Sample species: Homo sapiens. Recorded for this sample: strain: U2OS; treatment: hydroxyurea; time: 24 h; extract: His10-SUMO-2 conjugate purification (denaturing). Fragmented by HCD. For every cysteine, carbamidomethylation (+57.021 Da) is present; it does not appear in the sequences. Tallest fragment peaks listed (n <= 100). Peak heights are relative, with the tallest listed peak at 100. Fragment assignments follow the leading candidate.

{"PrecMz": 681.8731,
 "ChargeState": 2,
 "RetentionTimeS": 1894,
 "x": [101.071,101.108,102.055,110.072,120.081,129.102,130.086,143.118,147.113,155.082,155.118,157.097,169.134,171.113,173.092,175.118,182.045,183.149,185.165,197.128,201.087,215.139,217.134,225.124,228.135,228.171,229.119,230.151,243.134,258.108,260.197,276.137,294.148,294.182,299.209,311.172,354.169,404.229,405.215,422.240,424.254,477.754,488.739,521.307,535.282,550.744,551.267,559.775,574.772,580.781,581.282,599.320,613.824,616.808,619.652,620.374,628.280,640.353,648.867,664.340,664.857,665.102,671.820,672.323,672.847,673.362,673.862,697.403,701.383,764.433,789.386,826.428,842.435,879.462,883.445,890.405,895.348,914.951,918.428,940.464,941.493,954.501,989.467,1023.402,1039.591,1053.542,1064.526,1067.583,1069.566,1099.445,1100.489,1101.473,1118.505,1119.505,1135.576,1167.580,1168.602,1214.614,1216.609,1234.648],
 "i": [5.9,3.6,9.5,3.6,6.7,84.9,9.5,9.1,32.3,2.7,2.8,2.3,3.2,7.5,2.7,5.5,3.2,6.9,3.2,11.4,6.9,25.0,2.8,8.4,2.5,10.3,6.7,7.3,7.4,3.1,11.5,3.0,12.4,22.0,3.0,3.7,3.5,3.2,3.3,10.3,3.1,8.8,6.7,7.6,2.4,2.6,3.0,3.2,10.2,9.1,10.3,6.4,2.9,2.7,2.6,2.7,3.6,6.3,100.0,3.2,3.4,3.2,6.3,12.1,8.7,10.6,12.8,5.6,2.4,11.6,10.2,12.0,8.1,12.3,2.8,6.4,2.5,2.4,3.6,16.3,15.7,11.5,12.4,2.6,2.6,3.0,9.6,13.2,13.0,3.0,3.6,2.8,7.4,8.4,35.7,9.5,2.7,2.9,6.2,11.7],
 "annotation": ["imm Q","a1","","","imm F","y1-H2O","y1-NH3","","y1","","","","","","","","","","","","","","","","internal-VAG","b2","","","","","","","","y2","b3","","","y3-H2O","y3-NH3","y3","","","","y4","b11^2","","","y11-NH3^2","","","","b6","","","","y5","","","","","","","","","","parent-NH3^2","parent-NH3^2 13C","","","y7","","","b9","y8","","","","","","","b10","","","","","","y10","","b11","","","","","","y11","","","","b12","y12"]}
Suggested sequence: KVAGQDGSVVQFK - near certain
PTMs: none | Elemental formula: C60H99N17O19 | Calculated monoisotopic mass: 1361.7303 Da | Precursor mass error: +1.0 ppm | Share of listed intensity explained: 41% | Measured neutral mass: 1361.732 Da | Order not fixed by the main ion series: G4-Q5, G7-S8
Likely co-fragmented peptide: PVGGIGGGGGPPTGAGR [z=2] - 175.118 = y1, 197.128 = b2, 311.172 = b4, 424.254 = b5, 883.445 = y11, 940.464 = y12, 1053.542 = y13